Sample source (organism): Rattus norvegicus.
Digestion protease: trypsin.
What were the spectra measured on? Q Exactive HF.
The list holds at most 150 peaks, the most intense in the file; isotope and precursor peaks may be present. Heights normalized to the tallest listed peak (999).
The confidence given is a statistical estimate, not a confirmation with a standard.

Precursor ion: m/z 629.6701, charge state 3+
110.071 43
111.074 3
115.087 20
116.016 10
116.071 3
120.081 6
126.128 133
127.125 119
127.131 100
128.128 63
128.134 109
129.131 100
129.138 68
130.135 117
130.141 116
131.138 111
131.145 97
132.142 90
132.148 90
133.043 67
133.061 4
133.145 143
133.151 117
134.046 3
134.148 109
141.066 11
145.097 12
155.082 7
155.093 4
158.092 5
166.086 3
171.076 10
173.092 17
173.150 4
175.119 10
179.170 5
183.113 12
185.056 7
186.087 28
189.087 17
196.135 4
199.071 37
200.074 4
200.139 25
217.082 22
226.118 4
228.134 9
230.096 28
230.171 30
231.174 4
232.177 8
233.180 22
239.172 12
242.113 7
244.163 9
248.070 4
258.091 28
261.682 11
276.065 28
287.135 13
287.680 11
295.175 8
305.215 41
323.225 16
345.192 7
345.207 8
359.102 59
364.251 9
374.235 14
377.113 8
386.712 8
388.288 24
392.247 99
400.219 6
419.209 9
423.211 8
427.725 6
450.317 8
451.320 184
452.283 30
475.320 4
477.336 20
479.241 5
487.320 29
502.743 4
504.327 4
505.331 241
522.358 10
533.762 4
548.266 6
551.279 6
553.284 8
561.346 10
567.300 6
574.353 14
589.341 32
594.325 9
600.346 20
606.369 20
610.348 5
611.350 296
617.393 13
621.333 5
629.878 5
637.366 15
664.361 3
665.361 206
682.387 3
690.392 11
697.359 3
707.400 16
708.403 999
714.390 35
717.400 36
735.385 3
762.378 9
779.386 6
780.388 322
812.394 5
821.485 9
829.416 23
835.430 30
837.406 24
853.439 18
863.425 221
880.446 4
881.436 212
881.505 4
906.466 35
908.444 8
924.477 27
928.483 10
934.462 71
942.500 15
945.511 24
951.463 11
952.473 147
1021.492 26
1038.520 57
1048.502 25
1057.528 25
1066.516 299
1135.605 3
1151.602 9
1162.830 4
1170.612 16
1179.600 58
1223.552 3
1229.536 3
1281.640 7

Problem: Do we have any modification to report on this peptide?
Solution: The answer is yes: a TMTpro tag on the N-terminus, carbamidomethylation on C3, carbamidomethylation on C10 and a TMTpro tag on K11.

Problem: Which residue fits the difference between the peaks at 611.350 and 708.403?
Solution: Observed difference: 97.053. Matching residue: proline (P). Residue mass: 97.053.

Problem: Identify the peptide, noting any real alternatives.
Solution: [TMTpro]-SIC[Carbamidomethyl]DTANIPC[Carbamidomethyl]K[TMTpro] (0.99)

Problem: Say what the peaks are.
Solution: 451.320 = y_1, 611.350 = y_2, 708.403 = y_3, 821.485 = y_4, 392.247 = b_1, 505.331 = b_2, 665.361 = b_3, 780.388 = b_4, 881.436 = b_5, 952.473 = b_6, 1066.516 = b_7, 1179.600 = b_8, 594.325 = y_2-NH3, 690.392 = y_3-H2O, 487.320 = b_2-H2O, 762.378 = b_4-H2O, 863.425 = b_5-H2O, 934.462 = b_6-H2O, 1048.502 = b_7-H2O, 364.251 = a_1, 477.336 = a_2, 637.366 = a_3, 853.439 = a_5, 924.477 = a_6, 1038.520 = a_7, 1151.602 = a_8, 145.097 = internal TA-CO, 155.082 = internal TA-H2O, 158.092 = internal AN-CO, 173.092 = internal TA, 186.087 = internal AN, 189.087 = internal DT-CO, 199.071 = internal DT-H2O, 200.139 = internal NI-CO, 217.082 = internal DT, 228.134 = internal NI, 230.096 = internal PC[Carbamidomethyl]-CO, 248.070 = internal C[Carbamidomethyl]D-CO, 258.091 = internal PC[Carbamidomethyl], 276.065 = internal C[Carbamidomethyl]D, 287.135 = internal TAN, 359.102 = internal C[Carbamidomethyl]DT-H2O, 377.113 = internal C[Carbamidomethyl]DT, 400.219 = internal TANI, 133.043 = immonium C(cam), 305.215 = tag ion, 126.128 = reporter ion, 127.125 = reporter ion, 127.131 = reporter ion, 128.128 = reporter ion, 128.134 = reporter ion, 129.131 = reporter ion, 129.138 = reporter ion, 130.135 = reporter ion, 130.141 = reporter ion, 131.138 = reporter ion, 131.145 = reporter ion, 132.142 = reporter ion, 132.148 = reporter ion, 133.145 = reporter ion, 133.151 = reporter ion, 134.148 = reporter ion, 200.074 = internal DT-H2O isotope